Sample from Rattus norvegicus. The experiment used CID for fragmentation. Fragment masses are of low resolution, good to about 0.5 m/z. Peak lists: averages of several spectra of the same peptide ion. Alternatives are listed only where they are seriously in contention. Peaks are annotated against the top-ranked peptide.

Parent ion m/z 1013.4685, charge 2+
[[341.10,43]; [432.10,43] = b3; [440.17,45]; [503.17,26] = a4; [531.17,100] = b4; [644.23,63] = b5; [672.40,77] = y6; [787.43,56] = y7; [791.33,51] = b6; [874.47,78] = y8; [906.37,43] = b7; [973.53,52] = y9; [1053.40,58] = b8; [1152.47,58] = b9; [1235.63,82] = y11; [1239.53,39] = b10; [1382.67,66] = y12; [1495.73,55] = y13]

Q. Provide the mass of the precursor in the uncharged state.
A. The value is 2024.922 Da, the product of (m/z − 1.00728) and 2.

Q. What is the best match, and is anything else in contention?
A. Q[-17.0265]C[+57.0215]C[+57.0215]VLFDFVSDPLSDLK
Chance of being right: 99%
Lower-ranked matches: none in contention

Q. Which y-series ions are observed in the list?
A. y6, y7, y8, y9, y11, y12 and y13.

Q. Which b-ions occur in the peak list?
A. b3, b4, b5, b6, b7, b8, b9 and b10.

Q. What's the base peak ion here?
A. m/z 531.17 is labelled b4, which refers to the first 4 residues (QCCV), charge 1+.